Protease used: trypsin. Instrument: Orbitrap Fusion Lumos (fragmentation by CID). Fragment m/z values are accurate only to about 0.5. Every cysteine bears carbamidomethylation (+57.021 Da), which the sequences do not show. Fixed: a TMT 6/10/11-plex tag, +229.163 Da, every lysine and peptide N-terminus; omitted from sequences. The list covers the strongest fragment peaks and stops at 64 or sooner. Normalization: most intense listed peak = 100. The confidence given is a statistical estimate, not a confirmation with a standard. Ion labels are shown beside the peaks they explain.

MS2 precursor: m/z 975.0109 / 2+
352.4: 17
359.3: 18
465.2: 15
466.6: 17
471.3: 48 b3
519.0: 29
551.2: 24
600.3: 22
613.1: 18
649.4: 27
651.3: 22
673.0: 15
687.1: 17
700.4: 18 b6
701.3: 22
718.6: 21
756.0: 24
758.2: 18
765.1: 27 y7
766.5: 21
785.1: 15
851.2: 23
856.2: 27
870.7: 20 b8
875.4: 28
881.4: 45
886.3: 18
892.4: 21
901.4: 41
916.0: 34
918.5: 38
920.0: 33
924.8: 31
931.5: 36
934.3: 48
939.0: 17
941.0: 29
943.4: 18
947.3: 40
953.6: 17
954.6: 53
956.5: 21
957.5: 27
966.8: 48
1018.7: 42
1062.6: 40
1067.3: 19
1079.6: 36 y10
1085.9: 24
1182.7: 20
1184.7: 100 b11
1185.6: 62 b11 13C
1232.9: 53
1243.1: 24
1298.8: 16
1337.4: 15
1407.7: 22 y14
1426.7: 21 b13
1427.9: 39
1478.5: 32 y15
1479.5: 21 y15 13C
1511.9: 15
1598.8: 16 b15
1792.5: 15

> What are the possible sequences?
AAVAASGLNTVLEGDGQF (confident)

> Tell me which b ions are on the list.
b3, b6, b8, b11, b13 and b15.